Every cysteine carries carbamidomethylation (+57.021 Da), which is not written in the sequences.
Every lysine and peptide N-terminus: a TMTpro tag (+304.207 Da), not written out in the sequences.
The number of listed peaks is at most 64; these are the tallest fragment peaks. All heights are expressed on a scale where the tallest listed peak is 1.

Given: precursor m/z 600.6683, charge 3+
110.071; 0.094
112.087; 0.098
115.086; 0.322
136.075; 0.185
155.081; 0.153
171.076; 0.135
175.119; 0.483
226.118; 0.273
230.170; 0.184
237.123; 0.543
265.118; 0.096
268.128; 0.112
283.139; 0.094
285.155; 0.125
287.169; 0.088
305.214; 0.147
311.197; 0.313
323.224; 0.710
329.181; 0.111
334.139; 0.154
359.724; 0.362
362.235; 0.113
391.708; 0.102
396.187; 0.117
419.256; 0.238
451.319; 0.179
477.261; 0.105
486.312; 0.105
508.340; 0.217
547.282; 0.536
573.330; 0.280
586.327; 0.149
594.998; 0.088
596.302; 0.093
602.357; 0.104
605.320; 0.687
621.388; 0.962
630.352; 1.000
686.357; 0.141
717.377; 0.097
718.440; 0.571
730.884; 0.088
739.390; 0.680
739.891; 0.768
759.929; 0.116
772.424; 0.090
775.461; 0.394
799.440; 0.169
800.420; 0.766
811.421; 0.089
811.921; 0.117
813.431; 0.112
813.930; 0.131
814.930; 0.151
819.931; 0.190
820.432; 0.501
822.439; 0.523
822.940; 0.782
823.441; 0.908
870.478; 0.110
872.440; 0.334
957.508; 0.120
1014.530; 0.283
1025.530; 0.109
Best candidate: GGPGGP[Oxidation]GPQGPP[Oxidation]GK, probability 75%
Neutral mass: 1798.983 Da
Peak assignments:
451.319 → y1
508.340 → y2
621.388 → y3
311.197 → y3^2+
718.440 → y4
359.724 → y4^2+
775.461 → y5
362.235 → b1
419.256 → b2
573.330 → b4
630.352 → b5
800.420 → b7
1025.530 → b9
602.357 → a5
772.424 → a7
268.128 → internal P[Oxidation]GP
283.139 → internal GPQ
396.187 → internal P[Oxidation]GPQ
305.214 → tag ion

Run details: Species of origin: Homo sapiens. Enzyme: trypsin. Instrument used: Orbitrap Exploris 480. Fragmentation used: HCD.